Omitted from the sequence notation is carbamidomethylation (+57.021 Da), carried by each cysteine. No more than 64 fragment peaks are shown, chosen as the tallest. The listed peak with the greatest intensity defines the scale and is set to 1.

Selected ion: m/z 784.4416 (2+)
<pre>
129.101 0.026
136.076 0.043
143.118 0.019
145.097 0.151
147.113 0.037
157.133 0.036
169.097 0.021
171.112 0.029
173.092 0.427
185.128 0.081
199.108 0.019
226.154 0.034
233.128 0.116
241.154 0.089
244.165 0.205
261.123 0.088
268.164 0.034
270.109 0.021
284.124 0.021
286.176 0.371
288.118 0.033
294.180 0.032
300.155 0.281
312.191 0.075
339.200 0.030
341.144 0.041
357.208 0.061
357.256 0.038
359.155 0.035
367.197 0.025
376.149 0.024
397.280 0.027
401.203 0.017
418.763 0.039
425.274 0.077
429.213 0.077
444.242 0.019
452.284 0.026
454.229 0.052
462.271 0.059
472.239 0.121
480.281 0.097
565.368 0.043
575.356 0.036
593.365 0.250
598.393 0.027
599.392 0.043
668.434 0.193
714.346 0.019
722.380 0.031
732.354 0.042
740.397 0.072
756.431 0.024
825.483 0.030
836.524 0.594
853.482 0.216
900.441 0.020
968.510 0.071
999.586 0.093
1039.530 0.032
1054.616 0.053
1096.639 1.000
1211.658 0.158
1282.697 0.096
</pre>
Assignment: TALADPYPAPTLIPK (50%); TALADPYPAPTIIPK (50%)
I/L variants: identical fragment masses.
Precursor neutral mass: 1566.869 Da
Peaks accounted for for the leading candidate:
- 147.113: y1
- 244.165: y2
- 668.434: y6
- 836.524: y8
- 418.763: y8²⁺
- 999.586: y9
- 1096.639: y10
- 1211.658: y11
- 1282.697: y12
- 173.092: b2
- 286.176: b3
- 357.208: b4
- 472.239: b5
- 732.354: b7
- 900.441: b9
- 129.101: y1-H2O
- 226.154: y2-H2O
- 268.164: b3-H2O
- 339.200: b4-H2O
- 454.229: b5-H2O
- 714.346: b7-H2O
- 145.097: a2
- 444.242: a5
- 157.133: int. AL-CO
- 169.097: int. PA
- 171.112: int. PT-CO
- 185.128: int. AL
- 199.108: int. PT
- 233.128: int. PY-CO
- 261.123: int. PY
- 284.124: int. ADP
- 294.180: int. PTL-H2O
- 300.155: int. LAD
- 312.191: int. PTL
- 367.197: int. PAPT
- 376.149: int. DPY
- 425.274: int. PTLI
- 429.213: int. PYPA
- 480.281: int. PAPTL
- 593.365: int. PAPTLI
- 136.076: Imm-Y

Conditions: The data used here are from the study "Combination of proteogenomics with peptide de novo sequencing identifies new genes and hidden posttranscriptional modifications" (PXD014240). Species sampled: Sordaria macrospora. Sample conditions: strain: R19027 (wild type); genotype: wild type; genome: PRJNA391581; material: mycelium; time: 7 days; medium: BMM liquid medium; method: trypsin digestion, pH 8. Protease: trypsin.